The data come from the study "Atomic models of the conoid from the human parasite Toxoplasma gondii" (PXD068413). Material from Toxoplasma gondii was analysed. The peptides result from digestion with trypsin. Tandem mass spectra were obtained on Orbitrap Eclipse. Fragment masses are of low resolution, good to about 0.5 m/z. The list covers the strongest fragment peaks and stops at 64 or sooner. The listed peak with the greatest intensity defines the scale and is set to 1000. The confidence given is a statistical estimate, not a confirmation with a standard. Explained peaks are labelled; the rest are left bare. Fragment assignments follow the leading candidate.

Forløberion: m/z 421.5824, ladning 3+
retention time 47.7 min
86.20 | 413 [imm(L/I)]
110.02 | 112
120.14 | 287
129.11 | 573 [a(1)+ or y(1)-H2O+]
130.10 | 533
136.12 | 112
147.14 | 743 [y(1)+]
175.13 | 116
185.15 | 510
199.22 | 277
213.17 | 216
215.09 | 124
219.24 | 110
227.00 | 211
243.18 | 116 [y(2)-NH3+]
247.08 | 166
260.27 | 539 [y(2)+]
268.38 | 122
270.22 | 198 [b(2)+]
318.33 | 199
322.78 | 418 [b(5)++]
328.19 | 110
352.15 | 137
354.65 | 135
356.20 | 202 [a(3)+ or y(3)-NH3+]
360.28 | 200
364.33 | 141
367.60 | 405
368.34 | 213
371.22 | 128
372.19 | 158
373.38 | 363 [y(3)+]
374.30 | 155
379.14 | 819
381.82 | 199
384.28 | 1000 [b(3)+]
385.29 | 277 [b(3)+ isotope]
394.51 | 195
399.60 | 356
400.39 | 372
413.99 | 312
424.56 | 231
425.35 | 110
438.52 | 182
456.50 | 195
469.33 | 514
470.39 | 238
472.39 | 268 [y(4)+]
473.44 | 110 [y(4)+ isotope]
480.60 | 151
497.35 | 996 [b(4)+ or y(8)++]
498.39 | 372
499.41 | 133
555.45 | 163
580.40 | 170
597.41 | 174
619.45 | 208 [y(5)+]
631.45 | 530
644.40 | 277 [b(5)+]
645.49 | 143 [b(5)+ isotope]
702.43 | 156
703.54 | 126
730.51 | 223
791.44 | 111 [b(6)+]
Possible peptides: {"RLNLM[Oxidation]M[Oxidation]VIIK": 0.99}
Molecular formula: C55H103N15O14S2; Theoretical neutral mass: 1261.7250 Da; Precursor mass error: +0.3 ppm; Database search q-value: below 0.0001; Species: Toxoplasma gondii; Observed mass: 1261.725 Da